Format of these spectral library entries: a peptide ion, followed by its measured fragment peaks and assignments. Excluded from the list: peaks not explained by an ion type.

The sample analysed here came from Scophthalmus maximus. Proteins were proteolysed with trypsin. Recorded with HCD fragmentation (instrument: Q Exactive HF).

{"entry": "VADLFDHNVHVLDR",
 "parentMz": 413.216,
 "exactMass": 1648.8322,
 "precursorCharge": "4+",
 "ms2": [[110.071, 40, "immonium H"], [120.081, 100, "immonium F"], [143.118, 39, "a2"], [171.113, 9, "b2"], [175.119, 37, "y1"], [201.123, 50, "int. DL-28"], [229.119, 11, "int. DL"], [286.142, 9, "b3"], [403.234, 17, "y3"], [417.879, 12, "y10^3"], [418.214, 13, "y10^3+i"], [455.574, 21, "y11^3"], [493.920, 16, "y12^3"], [495.268, 47, "y8^2"], [502.300, 18, "y4"], [517.596, 8, "y13^3"], [517.935, 12, "y13^3+i"], [552.780, 23, "y9^2"], [553.283, 26, "y9^2+i"], [615.308, 16, "b11-18^2"], [617.316, 9, "y10-18^2"], [626.314, 67, "y10^2"], [639.360, 14, "y5"], [682.860, 16, "y11^2"], [738.432, 14, "y6"], [740.376, 9, "y12^2"], [740.875, 11, "y12^2+i"], [852.472, 15, "y7"]]}
Confidence in the match: 99%

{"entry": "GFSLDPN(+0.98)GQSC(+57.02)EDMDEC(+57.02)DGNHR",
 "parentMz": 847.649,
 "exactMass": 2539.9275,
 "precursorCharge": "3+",
 "ms2": [[120.081, 9, "immonium F"], [173.128, 10, "int. SL-28"], [175.118, 8, "y1"], [177.102, 26, "a2"], [201.124, 11, "int. SL"], [205.097, 19, "b2"], [274.118, 14, "b3-18"], [292.129, 23, "b3"], [312.177, 4, "y2"], [316.151, 15, "int. SLD"], [387.204, 6, "b4-18"], [398.168, 6, "int. PN(+0.98)GQ"], [483.242, 12, "y4"], [492.245, 2, "a5"], [501.691, 2, "y8^2"], [502.233, 5, "b5-18"], [520.239, 7, "b5"], [567.211, 2, "y9^2"], [598.271, 5, "y5"], [758.297, 8, "y6"], [812.774, 7, "y13^2"], [887.341, 10, "y7"], [896.304, 2, "y15-18^2"], [905.315, 18, "y15^2"], [954.328, 3, "y16-17^2"], [962.828, 11, "y16^2"], [1002.357, 15, "y8"], [1002.842, 17, "y17-17^2"], [1011.356, 100, "y17^2"], [1060.367, 5, "y18-17^2"], [1068.873, 16, "y18^2"], [1133.422, 8, "y9"], [1168.920, 3, "y20^2"], [1169.425, 6, "y20^2+i"], [1248.437, 5, "y10"], [1537.504, 4, "y12"], [1624.536, 5, "y13"]]}
Confidence in the match: 99%

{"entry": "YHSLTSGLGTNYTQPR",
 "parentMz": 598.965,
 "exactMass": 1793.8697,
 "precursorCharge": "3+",
 "ms2": [[110.071, 100, "immonium H"], [136.076, 78, "immonium Y"], [175.119, 24, "y1"], [228.135, 18, "int. GLG"], [272.171, 24, "y2"], [301.131, 23, "b2"], [501.279, 48, "y4"], [593.297, 22, "precursor-17^3"], [664.345, 46, "y5"], [728.343, 22, "b7-18"], [746.353, 29, "b7"], [778.387, 41, "y6"], [859.433, 17, "b8"], [879.421, 16, "y7"], [916.463, 30, "b9"], [918.446, 17, "y8-18"], [919.435, 25, "y8-17"]]}
Confidence in the match: 99%